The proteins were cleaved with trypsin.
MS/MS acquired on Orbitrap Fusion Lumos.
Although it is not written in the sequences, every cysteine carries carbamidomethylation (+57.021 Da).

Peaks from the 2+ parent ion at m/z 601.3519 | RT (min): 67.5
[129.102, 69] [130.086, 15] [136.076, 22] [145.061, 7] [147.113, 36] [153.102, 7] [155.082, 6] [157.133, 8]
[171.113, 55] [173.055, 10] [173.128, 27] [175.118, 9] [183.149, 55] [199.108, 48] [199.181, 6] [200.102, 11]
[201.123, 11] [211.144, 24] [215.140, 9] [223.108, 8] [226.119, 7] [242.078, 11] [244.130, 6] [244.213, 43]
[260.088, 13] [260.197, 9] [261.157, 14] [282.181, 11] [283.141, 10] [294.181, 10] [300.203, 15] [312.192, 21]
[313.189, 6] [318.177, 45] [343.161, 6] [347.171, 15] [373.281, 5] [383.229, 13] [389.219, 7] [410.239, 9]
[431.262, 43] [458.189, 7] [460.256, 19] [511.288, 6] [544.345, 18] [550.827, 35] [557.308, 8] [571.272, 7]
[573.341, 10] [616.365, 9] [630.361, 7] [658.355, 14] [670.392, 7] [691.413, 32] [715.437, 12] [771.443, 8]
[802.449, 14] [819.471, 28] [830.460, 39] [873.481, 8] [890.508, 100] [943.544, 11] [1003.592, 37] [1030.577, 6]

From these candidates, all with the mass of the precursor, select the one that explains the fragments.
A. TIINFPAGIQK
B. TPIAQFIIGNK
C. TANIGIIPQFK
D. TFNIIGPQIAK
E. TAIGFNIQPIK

Answer: B

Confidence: confident, 99%
Labelled peaks: 890.508 is y8, 129.102 is y1-H2O, 171.113 is a2, 183.149 is PI-CO internal, 199.108 is b2, 318.177 is y3, 431.262 is y4, 1003.592 is y9, 147.113 is y1, 550.827 is y10++, 691.413 is y6, 819.471 is y7, 211.144 is PI internal, 312.192 is b3, 460.256 is IAQF internal, 544.345 is y5, 347.171 is AQF internal, 130.086 is y1-NH3, 802.449 is y7-NH3, 261.157 is y2, 658.355 is b6, 383.229 is b4, 200.102 is AQ internal, 282.181 is PIA internal, 294.181 is b3-H2O, 410.239 is y7++, 557.308 is PIAQF internal, 771.443 is b7, 873.481 is y8-NH3, 389.219 is QFI internal, 670.392 is PIAQFI internal, 630.361 is a6, 313.189 is IAQ internal, 511.288 is b5, 244.130 is y2-NH3